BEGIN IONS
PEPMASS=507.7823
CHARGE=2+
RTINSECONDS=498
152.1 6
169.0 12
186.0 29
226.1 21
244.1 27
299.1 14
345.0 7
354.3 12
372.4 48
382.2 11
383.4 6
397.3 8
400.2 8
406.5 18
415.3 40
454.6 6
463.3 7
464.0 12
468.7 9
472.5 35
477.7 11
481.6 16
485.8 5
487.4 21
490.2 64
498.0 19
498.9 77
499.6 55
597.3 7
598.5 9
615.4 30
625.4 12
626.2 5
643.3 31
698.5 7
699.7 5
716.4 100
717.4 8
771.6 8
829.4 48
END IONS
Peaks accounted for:
244.1 y2+
372.4 y3+
487.4 y4+
615.4 y5+
716.4 y6+
829.4 y7+
415.3 y7++
472.5 y8++
186.0 b2+
299.1 b3+
400.2 b4+
643.3 b6+
226.1 y2-H2O+
354.3 y3-H2O+
597.3 y5-H2O+
698.5 y6-H2O+
463.3 y8-H2O++
169.0 b2-NH3+
382.2 b4-H2O+
498.9 precursor-H2O++
499.6 precursor-NH3++
717.4 y6+ isotope
Top hit: ANLTQDKPK
Posterior probability: 99%
Molecular formula: C43H75N13O15; Calculated mass: 1013.5506 Da; Bond coverage: 7 of 8; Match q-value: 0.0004; Organism: Anaerotignum neopropionicum; Termini: one end was not made by the enzyme; Residues the ladder does not order: P8-K9

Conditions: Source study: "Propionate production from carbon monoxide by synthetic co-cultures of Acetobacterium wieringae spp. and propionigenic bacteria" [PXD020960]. The study covers Acetobacterium wieringae and Anaerotignum neopropionicum DSM 3847. Sample conditions: strain: Acetobacterium wieringae strain JM + Anaerotignum neopropionicum DSM 3847; material: cell pellet; treatment: carbon monoxide with 20 mM acetate; medium: basal medium with 1 mM formate, 0.1 g/L yeast extract, 20 mM acetate, CO/N2/CO2 (50:30:20) headspace; time: day 4; extract: SDS lysate, in-gel trypsin digest; fraction: gel slice 1. Proteolysis: trypsin. Precursors were fragmented using CID; instrument: LTQ Orbitrap. Fragment m/z values are accurate only to about 0.5.